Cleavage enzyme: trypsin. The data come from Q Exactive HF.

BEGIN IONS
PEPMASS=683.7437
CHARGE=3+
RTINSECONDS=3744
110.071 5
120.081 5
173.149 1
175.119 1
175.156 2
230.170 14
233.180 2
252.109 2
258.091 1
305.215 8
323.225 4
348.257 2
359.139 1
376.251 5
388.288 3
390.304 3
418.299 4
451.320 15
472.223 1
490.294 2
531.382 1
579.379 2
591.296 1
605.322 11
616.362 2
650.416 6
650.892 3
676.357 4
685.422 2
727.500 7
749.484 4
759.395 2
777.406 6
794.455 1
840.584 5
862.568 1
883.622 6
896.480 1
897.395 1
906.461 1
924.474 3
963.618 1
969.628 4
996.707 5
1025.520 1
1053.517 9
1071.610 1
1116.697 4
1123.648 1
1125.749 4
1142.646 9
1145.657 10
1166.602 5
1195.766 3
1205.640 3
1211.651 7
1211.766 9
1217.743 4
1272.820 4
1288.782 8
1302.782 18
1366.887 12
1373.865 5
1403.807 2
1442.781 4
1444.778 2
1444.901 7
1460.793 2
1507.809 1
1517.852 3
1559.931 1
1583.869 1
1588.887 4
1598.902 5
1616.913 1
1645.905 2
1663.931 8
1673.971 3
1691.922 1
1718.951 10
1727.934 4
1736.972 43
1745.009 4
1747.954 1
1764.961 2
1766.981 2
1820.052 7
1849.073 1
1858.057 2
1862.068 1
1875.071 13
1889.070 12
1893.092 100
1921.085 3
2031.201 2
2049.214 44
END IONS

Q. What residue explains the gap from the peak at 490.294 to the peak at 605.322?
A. It works out to 115.028, which fits aspartate (D) (residue mass 115.027).

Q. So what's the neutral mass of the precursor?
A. Evaluating 3 × (m/z − 1.00728) gives 2048.209 Da.

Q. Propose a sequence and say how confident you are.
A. [+304.2071]-ANDATFEIK[+304.2071]K[+304.2071]
Reliability: 99%

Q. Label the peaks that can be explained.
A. imm(F) (120.081), cleaved tag (305.215), a1 (348.257), b1 (376.251), y1 (451.320), b2 (490.294), b3 (605.322), b4 (676.357), b5-18 (759.395), b5 (777.406), y2 (883.622), a6 (896.480), b6-18 (906.461), b6 (924.474), y3 (996.707), a7 (1025.520), b7 (1053.517), y4 (1125.749), b8 (1166.602), y5 (1272.820), y6 (1373.865), y7 (1444.901), y8 (1559.931), b9 (1598.902), y9 (1673.971), p (2049.214)

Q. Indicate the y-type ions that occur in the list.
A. y1, y2, y3, y4, y5, y6, y7, y8 and y9.